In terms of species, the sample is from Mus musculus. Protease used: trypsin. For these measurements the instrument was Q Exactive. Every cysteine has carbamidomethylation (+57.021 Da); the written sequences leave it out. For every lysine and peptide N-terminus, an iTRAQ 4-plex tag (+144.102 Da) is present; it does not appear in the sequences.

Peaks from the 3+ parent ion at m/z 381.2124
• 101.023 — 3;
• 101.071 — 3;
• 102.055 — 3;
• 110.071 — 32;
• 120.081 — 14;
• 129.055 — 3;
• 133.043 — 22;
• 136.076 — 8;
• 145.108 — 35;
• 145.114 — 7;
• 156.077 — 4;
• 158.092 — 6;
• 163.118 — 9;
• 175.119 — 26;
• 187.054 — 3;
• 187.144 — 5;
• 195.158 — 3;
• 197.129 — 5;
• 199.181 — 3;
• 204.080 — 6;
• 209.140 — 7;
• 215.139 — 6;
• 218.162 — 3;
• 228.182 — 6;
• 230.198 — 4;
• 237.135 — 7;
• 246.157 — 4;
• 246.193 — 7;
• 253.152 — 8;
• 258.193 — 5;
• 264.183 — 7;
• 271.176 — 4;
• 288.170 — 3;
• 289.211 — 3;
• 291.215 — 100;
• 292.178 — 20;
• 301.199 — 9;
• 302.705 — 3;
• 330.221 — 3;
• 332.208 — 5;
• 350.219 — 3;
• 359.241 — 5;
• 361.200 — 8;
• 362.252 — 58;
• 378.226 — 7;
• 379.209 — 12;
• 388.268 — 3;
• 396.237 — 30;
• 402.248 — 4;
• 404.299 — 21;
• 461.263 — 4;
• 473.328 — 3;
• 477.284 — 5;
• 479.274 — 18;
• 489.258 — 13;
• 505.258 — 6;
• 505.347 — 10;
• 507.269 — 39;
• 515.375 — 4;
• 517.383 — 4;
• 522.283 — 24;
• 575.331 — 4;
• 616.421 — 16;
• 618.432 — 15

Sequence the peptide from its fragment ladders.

The precursor at m/z 381.2124, charge 3+, has a neutral mass of 1140.615 Da.

From a start of water plus a proton (19.018), the y ions read from the C-terminal end:
y1 291.215: +272.197 = K(+144.10)
y2 362.252: +71.037 = A
y3 522.283: +160.031 = C(+57.02)
What remains between the final y ion and the whole peptide (MH+)? 619.34 = a gap that this step does not resolve

Here is the b series, read from the N-terminus and starting from a proton (1.007):
b1 292.178: +291.171 = F with the terminal +144.10
b2 379.209: +87.031 = S
b3 507.269: +128.060 = Q

Given the precursor mass, the b ion at 507.269 and the y ion at 522.283 break bonds that are 113.08 apart: L/I

So the match is FSQICAK, and its mass works out to 1140.621 Da. The ladders do not distinguish L from I.

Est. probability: 0.99
Ion assignments:
| m/z | ion |
|---|---|
| 101.071 | imm Q |
| 120.081 | imm F |
| 133.043 | imm C(cam) |
| 145.108 | cleaved tag |
| 264.183 | a(1) |
| 291.215 | y(1) |
| 292.178 | b(1) |
| 361.200 | b(2)-18 |
| 362.252 | y(2) |
| 379.209 | b(2) |
| 479.274 | a(3) |
| 489.258 | b(3)-18 |
| 505.258 | y(3)-17 |
| 507.269 | b(3) |
| 522.283 | y(3) |